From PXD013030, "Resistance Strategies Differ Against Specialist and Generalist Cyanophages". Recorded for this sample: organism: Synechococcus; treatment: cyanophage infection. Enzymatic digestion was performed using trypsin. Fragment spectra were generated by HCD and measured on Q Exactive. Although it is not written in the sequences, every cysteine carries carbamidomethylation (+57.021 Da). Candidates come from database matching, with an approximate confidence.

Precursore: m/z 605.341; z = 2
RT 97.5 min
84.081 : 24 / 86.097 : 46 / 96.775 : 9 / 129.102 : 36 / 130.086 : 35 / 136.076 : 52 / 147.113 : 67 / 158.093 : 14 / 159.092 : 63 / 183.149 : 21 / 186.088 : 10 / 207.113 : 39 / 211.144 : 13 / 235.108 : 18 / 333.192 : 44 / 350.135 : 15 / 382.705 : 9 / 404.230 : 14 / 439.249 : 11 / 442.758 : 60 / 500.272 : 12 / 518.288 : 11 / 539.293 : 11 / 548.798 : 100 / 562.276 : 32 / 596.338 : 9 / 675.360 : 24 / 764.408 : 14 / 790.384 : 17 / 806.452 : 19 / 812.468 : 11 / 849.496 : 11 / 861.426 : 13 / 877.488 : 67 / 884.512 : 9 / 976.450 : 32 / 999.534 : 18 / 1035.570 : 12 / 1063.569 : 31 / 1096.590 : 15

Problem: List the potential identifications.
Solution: LPDGRPAVAWK
Assignment confidence: 99%
Alternatives: n/a

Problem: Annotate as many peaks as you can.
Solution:
- 548.798: y10++
- 147.113: y1
- 877.488: b9
- 159.092: imm. W
- 442.758: y8++
- 86.097: imm. L/I
- 333.192: y2
- 129.102: y1-H2O
- 130.086: y1-NH3
- 1063.569: b10
- 84.081: imm. K-NH3
- 183.149: a2
- 806.452: b8
- 999.534: y9
- 1096.590: y10
- 404.230: y3
- 211.144: b2
- 1035.570: a10
- 500.272: y9++
- 439.249: b9++
- 539.293: b5
- 849.496: a9
- 884.512: y8
- 596.338: precursor-H2O++

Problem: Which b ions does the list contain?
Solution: b2, b5, b8, b9 and b10.

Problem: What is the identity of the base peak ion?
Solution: m/z 548.798 corresponds to y10++, i.e. the last 10 residues (PDGRPAVAWK), charge 2+.

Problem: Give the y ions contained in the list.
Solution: y1, y2, y3, y8, y9 and y10.

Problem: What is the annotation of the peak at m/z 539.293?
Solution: For m/z 539.293, the assignment is b5: the first 5 residues (LPDGR), charge 1+.